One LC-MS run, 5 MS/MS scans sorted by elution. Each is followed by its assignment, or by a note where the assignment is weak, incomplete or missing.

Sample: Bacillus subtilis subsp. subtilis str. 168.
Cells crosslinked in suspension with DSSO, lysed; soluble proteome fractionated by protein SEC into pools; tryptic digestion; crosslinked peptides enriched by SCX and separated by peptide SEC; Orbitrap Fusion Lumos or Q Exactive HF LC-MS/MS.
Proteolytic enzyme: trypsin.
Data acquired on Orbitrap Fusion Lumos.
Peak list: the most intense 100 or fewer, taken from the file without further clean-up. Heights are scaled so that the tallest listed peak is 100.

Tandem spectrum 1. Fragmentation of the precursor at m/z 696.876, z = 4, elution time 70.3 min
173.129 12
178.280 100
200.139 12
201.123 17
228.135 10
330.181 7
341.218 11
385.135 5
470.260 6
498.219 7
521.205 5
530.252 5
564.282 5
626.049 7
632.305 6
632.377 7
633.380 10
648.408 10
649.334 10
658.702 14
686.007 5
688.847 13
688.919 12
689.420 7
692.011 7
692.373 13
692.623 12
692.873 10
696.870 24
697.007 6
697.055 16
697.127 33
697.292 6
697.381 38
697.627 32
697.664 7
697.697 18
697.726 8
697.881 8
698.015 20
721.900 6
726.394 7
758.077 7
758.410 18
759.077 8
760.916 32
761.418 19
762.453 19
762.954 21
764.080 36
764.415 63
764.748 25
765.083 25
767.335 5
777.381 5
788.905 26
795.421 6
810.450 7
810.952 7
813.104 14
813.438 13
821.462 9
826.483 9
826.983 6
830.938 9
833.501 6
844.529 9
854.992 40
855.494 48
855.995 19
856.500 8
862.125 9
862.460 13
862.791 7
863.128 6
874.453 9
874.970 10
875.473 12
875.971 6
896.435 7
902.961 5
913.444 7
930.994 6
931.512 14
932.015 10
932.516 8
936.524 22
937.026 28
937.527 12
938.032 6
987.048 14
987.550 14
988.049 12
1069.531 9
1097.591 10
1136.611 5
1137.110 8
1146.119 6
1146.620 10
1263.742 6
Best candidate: VTFFPGYTYGQFIGAYKPVPIYKK (high)
What each peak is: 173.129 is a2 | 201.123 is b2 | 330.181 is b3-H2O | 632.377 is y11++ | 648.408 is y5 | 649.334 is b6 | 688.919 is y12++ | 689.420 is y12++ isotope | 692.373 is p-H2O++++ | 692.623 is p-NH3++++ | 692.873 is p-NH3++++ isotope | 762.453 is y13++ | 762.954 is y13++ isotope | 764.080 is y20+++ | 764.415 is y20+++ isotope | 764.748 is y20+++ 2nd isotope | 765.083 is y20+++ 3rd isotope | 813.104 is y21+++ | 813.438 is y21+++ isotope | 826.483 is y14++ | 826.983 is y14++ isotope | 844.529 is y7 | 854.992 is y15++ | 855.494 is y15++ isotope | 855.995 is y15++ 2nd isotope | 856.500 is y15++ 3rd isotope | 862.125 is y22+++ | 862.460 is y22+++ isotope | 862.791 is y22+++ 2nd isotope | 863.128 is y22+++ 3rd isotope | 913.444 is b8 | 936.524 is y16++ | 937.026 is y16++ isotope | 937.527 is y16++ 2nd isotope | 938.032 is y16++ 3rd isotope | 987.048 is y17++ | 987.550 is y17++ isotope | 988.049 is y17++ 2nd isotope | 1136.611 is y20-H2O++ | 1137.110 is y20-NH3++ | 1263.742 is y11

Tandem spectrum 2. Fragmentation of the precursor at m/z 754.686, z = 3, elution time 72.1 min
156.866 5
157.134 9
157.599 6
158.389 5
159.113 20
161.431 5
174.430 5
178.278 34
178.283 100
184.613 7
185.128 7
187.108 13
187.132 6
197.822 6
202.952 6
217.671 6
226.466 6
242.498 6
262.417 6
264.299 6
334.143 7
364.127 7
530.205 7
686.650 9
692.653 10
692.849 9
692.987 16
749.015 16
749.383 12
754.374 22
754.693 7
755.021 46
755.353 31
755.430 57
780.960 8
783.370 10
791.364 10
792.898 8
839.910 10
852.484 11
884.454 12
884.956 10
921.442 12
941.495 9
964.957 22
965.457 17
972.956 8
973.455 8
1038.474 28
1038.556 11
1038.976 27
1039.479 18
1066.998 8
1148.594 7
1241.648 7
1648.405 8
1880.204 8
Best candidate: SVM[Oxidation]SYIDAINLAM[Oxidation]KEEMER (medium); or SVM[Oxidation]SYIDAINLAMKEEM[Oxidation]ER (very low)
The peaks do not settle the modification site.
What each peak is, taking the likeliest candidate: 159.113 is a2 | 187.108 is b2 | 334.143 is b3 | 692.653 is y17+++ | 692.987 is y17+++ isotope | 749.015 is p-NH3+++ | 783.370 is y13++ | 839.910 is y14++ | 921.442 is y15++ | 964.957 is y16++ | 965.457 is y16++ isotope | 1038.474 is y17++ | 1038.976 is y17++ isotope | 1039.479 is y17++ 2nd isotope

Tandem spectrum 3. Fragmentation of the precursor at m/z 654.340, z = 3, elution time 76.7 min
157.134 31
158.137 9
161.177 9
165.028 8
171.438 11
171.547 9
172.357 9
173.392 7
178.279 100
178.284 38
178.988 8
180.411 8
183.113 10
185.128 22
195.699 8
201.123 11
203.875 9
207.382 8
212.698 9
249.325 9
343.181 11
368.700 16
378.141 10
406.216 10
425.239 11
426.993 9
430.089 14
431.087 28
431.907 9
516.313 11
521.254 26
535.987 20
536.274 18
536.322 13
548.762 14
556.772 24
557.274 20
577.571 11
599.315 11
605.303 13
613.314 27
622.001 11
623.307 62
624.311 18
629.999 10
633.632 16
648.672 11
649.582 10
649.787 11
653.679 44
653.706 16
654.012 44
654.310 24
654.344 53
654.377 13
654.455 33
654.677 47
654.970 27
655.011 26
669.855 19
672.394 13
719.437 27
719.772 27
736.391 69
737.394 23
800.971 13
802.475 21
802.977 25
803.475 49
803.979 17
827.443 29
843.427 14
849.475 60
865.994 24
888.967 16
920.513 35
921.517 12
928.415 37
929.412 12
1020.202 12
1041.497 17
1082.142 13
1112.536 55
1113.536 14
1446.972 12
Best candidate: FHETLNEGLAILSEM[Oxidation]IK (fairly high)
What each peak is: 368.700 is y6++ | 425.239 is y7++ | 521.254 is b9++ | 536.274 is y4 | 556.772 is b10++ | 557.274 is b10++ isotope | 613.314 is b11++ | 623.307 is y5 | 624.311 is y5 isotope | 654.344 is p+++ | 654.677 is p+++ isotope | 655.011 is p+++ 2nd isotope | 669.855 is b12++ | 672.394 is y6-CH4SO | 736.391 is y6 | 737.394 is y6 isotope | 849.475 is y7 | 920.513 is y8 | 921.517 is y8 isotope | 928.415 is b8 | 929.412 is b8 isotope | 1041.497 is b9 | 1112.536 is b10 | 1113.536 is b10 isotope

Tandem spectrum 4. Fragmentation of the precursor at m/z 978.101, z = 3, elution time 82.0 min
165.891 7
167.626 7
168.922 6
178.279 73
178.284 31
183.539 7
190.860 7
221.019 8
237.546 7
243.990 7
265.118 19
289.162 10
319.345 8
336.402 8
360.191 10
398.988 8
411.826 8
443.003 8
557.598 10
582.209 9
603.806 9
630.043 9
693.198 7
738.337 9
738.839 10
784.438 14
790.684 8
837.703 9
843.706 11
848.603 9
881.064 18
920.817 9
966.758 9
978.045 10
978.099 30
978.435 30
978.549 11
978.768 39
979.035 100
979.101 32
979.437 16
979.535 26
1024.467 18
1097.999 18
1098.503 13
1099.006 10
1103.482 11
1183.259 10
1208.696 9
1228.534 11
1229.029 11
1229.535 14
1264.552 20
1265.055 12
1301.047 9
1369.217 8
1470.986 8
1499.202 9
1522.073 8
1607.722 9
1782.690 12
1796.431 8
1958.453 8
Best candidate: EYIADM[Oxidation]FNTDLQSWVFADQTHDNR (low)
What each peak is: 265.118 is a2 | 289.162 is y2 | 738.337 is y12++ | 738.839 is y12++ isotope | 978.099 is p+++ | 978.435 is p+++ isotope | 978.768 is p+++ 2nd isotope | 979.101 is p+++ 3rd isotope | 1103.482 is y9 | 1228.534 is y20++ | 1229.029 is y20++ isotope | 1229.535 is y20++ 2nd isotope

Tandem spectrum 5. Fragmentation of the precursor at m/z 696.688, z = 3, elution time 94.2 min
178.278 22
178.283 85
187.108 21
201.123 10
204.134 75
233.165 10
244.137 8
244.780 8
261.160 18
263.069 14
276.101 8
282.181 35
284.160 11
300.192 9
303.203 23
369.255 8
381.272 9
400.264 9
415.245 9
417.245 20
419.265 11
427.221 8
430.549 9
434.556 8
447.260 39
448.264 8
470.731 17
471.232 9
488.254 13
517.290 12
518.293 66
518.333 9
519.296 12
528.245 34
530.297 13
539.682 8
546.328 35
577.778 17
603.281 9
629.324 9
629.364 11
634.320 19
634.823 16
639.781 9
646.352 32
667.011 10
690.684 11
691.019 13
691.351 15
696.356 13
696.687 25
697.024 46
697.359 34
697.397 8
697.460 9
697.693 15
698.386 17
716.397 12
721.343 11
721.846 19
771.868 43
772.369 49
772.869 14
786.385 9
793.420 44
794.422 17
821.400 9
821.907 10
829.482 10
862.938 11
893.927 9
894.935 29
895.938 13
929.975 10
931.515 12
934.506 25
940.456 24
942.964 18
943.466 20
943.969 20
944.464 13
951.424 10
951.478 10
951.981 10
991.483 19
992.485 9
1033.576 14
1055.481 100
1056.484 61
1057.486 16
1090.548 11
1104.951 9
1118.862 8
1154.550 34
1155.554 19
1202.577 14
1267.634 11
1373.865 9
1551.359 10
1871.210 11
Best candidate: VSLFVTC[+71.0371]LVDM[+15.9949]FQTNVGK (fairly high)
What each peak is: 187.108 is b2 | 201.123 is internal SL | 204.134 is y2 | 233.165 is internal LF-CO | 261.160 is internal LF | 263.069 is internal DM[+15.9949] | 276.101 is internal TC[+71.0371] | 282.181 is b3-H2O | 300.192 is b3 | 303.203 is y3 | 417.245 is y4 | 419.265 is a4 | 447.260 is b4 | 448.264 is b4 isotope | 470.731 is y8++ | 471.232 is y8++ isotope | 488.254 is internal VTC[+71.0371]L | 518.293 is y5 | 518.333 is a5 | 519.296 is y5 isotope | 528.245 is y9++ | 546.328 is b5 | 577.778 is y10++ | 629.324 is y6-NH3 | 629.364 is b6-H2O | 634.320 is y11++ | 634.823 is y11++ isotope | 646.352 is y6 | 690.684 is p-H2O+++ | 691.019 is p-H2O+++ isotope | 691.351 is p-H2O+++ 2nd isotope | 696.687 is p+++ | 697.024 is p+++ isotope | 697.359 is p+++ 2nd isotope | 697.693 is p+++ 3rd isotope | 721.343 is y12++ | 721.846 is y12++ isotope | 771.868 is y13++ | 772.369 is y13++ isotope | 772.869 is y13++ 2nd isotope | 793.420 is y7 | 794.422 is y7 isotope | 821.400 is y14++ | 821.907 is y14++ isotope | 862.938 is y15-CH4SO++ | 894.935 is y15++ | 934.506 is b8 | 940.456 is y8 | 942.964 is y16-NH3++ | 943.466 is y16-NH3++ isotope | 943.969 is y16-NH3++ 2nd isotope | 944.464 is y16-NH3++ 3rd isotope | 951.478 is y16++ | 951.981 is y16++ isotope | 991.483 is y9-CH4SO | 992.485 is y9-CH4SO isotope | 1033.576 is b9 | 1055.481 is y9 | 1056.484 is y9 isotope | 1057.486 is y9 2nd isotope | 1090.548 is y10-CH4SO | 1154.550 is y10 | 1155.554 is y10 isotope | 1267.634 is y11